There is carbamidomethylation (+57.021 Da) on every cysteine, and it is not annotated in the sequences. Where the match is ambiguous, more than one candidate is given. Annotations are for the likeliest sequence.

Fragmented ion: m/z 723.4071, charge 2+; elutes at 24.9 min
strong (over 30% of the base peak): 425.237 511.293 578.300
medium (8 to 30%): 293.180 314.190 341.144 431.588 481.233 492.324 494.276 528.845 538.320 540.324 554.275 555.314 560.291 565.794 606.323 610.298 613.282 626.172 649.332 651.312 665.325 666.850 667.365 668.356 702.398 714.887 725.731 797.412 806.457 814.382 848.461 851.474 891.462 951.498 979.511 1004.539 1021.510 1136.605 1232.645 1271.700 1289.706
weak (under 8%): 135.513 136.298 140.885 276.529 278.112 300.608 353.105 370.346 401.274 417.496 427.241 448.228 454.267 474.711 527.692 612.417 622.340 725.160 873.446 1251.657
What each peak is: 494.276: y3 | 511.293: y8++ | 1136.605: y9 | 425.237: b4 | 538.320: b5 | 667.365: b6 | 851.474: b8 | 1271.700: b11 | 314.190: y2-NH3 | 578.300: y4-NH3 | 649.332: y5-NH3 | 891.462: y7-NH3 | 1004.539: y8-NH3 | 560.291: y9-NH3++ | 1232.645: y10-NH3 | 1289.706: y11-NH3 | 714.887: prec-NH3++
Proposed peptide: [Delta:H(2)C(2)]-LGLDIEIATYRR
Reliability: good, 90%
Next best: none
Mods: an acetaldehyde adduct on the N-terminus
Error: -2.9 ppm
Matched intensity: 52%
Measured neutral mass: 1444.800 Da
Order not shown by the fragments: L1-L3, I7-A8, Y10-R11

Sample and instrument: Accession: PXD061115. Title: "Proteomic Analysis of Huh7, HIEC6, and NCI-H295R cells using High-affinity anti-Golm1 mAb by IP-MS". Source species: Homo sapiens. Sample conditions: strain: HIEC-6; treatment: control IgG pull-down; extract: immunoprecipitation. The peptides result from digestion with trypsin. What were the spectra measured on? Bruker Daltonics timsTOF series.